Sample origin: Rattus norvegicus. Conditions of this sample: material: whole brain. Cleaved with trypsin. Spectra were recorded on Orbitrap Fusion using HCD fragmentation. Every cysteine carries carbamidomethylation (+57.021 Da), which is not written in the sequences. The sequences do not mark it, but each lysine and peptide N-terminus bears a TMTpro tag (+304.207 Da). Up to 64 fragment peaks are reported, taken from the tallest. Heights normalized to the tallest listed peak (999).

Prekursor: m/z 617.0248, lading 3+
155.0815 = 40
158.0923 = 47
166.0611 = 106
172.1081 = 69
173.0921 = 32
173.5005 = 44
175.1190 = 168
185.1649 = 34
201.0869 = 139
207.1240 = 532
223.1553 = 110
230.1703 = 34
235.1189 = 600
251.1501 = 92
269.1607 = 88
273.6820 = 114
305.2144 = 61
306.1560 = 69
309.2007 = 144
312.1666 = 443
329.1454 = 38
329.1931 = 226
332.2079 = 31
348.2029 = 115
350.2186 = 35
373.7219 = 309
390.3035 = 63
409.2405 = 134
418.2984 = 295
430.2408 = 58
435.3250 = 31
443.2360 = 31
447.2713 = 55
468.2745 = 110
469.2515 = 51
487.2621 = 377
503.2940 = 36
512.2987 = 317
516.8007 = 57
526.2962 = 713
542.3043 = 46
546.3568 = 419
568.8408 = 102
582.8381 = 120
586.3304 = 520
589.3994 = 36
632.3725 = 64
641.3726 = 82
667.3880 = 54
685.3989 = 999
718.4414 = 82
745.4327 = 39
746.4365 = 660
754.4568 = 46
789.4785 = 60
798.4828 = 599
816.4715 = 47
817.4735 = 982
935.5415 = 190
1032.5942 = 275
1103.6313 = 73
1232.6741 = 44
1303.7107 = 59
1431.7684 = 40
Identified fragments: 155.0815 [int. PG], 158.0923 [y1-NH3], 173.0921 [int. AE-CO], 175.1190 [y1], 201.0869 [int. AE], 207.1240 [int. PH-CO], 223.1553 [int. HI-CO], 235.1189 [int. PH], 251.1501 [int. HI], 305.2144 [cleaved tag], 306.1560 [int. APH], 312.1666 [y3-NH3], 329.1454 [int. QAE], 329.1931 [y3], 348.2029 [int. PHI], 350.2186 [int. HIV], 390.3035 [a1], 418.2984 [b1], 430.2408 [y4], 447.2713 [int. PHIV], 468.2745 [y9++], 469.2515 [y5-H2O], 487.2621 [y5], 516.8007 [y10++], 526.2962 [b7++], 546.3568 [b2], 582.8381 [b8++], 586.3304 [y6], 589.3994 [a3], 632.3725 [b9++], 667.3880 [y7-H2O], 685.3989 [y7], 718.4414 [a4], 746.4365 [b4], 789.4785 [a5], 798.4828 [y8], 817.4735 [b5], 935.5415 [y9], 1032.5942 [y10], 1103.6313 [y11], 1232.6741 [y12], 1303.7107 [y13], 1431.7684 [y14]
Potential peptides:
* LQAEAPHIVVGTPGR [0.99]
Chemical formula: C76[13C]7H138N22[15N]2O23
Precursor mass error: -0.9 ppm
Matched intensity: 84%
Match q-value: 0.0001
Source protein: Eukaryotic initiation factor 4A-II (Eif4a2, Q5RKI1)
Species: Rattus norvegicus
Observed mass: 1848.053 Da
Residues whose order the peaks leave open: P13-G14